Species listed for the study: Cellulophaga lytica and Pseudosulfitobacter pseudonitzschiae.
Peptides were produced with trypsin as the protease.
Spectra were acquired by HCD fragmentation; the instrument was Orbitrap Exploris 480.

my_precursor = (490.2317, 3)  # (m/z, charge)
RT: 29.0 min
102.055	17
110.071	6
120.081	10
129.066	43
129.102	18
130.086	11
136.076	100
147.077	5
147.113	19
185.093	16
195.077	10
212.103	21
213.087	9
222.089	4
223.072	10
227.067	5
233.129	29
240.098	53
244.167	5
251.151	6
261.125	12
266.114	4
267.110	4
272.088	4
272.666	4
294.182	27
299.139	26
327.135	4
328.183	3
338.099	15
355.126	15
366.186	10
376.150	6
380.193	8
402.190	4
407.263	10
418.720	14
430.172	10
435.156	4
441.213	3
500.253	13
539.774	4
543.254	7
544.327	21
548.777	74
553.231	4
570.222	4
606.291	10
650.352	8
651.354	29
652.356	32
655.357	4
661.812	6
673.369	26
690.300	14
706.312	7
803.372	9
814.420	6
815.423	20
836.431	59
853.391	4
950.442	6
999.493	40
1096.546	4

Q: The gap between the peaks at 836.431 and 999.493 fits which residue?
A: Gap: 163.062 | Match: tyrosine (Y) | Residue mass: 163.063

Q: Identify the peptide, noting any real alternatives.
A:
1. EQDPYYEHLFK (near certain, 99%)

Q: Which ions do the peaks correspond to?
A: 102.06 a(1)+, 110.07 Imm-H, 120.08 Imm-F, 129.10 y(1)-H2O+, 130.09 y(1)-NH3+, 136.08 Imm-Y, 147.11 y(1)+, 185.09 internal-DP-CO, 213.09 internal-DP, 233.13 internal-PY-CO, 240.10 b(2)-H2O+, 251.15 internal-HL, 261.13 internal-PY, 267.11 internal-EH, 272.67 y(4)++, 294.18 y(2)+, 299.14 internal-YY-CO, 327.14 internal-YY, 328.18 y(5)-H2O++, 355.13 b(3)-H2O+, 366.19 y(8)+++, 376.15 internal-DPY, 380.19 internal-EHL, 407.26 y(3)+, 418.72 y(6)++, 430.17 internal-YEH, 500.25 y(7)++, 539.77 y(8)-H2O++, 543.25 internal-YEHL, 544.33 y(4)+, 548.78 y(8)++, 553.23 internal-PYYE, 606.29 y(9)++, 655.36 y(5)-H2O+, 661.81 y(10)-NH3++, 673.37 y(5)+, 803.37 internal-PYYEHL, 836.43 y(6)+, 999.49 y(7)+, 1096.55 y(8)+